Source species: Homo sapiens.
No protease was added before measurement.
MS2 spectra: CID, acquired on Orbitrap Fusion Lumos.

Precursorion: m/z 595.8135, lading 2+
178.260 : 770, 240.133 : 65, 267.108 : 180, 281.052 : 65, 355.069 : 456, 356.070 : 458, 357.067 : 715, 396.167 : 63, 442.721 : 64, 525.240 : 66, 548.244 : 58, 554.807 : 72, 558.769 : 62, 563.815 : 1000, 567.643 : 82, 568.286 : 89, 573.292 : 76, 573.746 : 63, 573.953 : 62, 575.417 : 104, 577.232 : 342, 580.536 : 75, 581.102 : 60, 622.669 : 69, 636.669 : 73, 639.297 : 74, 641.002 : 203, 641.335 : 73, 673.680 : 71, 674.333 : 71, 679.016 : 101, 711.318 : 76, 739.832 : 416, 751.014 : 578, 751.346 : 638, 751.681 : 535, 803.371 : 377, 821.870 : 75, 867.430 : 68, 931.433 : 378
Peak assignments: 563.815 precursor-CH4SO++ | 674.333 b5 | 803.371 b6 | 867.430 b7-CH4SO | 931.433 b7
Proposed peptides:
#1 REQM(ox)LEQKL: 0.80
#2 M(ox)QREEIQKL: 0.05